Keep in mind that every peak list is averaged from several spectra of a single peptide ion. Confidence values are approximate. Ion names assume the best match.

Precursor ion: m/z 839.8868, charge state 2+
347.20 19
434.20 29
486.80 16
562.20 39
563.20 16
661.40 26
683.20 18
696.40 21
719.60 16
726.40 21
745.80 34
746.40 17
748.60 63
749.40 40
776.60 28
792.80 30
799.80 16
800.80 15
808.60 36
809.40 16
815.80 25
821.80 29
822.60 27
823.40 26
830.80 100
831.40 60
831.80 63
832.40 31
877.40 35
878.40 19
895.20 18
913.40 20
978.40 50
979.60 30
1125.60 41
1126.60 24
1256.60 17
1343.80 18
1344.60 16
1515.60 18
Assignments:
347.20 y3 +SLK
434.20 y4 +S
562.20 y5 +Q
661.40 y6 +V
748.60 y7 +S
877.40 y8 +E
978.40 y9 +T
1125.60 y10 +M(+15.99)
1256.60 y11 +M
1343.80 y12 +S
745.80 y13++ +F
683.20 b6-H2O
913.40 b8-H2O
1515.60 b14-NH3
830.80 precursor-H2O++
563.20 y5 iso1
749.40 y7 iso1
878.40 y8 iso1
979.60 y9 iso1
1126.60 y10 iso1
ID: TSFSMM(+15.99)TESVQSSLK (confident, 98%)
Monoisotopic mass: 1677.7590 Da; Cleavages seen: 11 of 14; Source protein: Isochorismatase domain-containing protein 2 (isoc2, A0JME6); Position in protein: 79-93; Taxon: Danio rerio

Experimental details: Sample from Danio rerio. Note that fragmentation was by CID. MS2 resolution: low (0.5 m/z tolerance).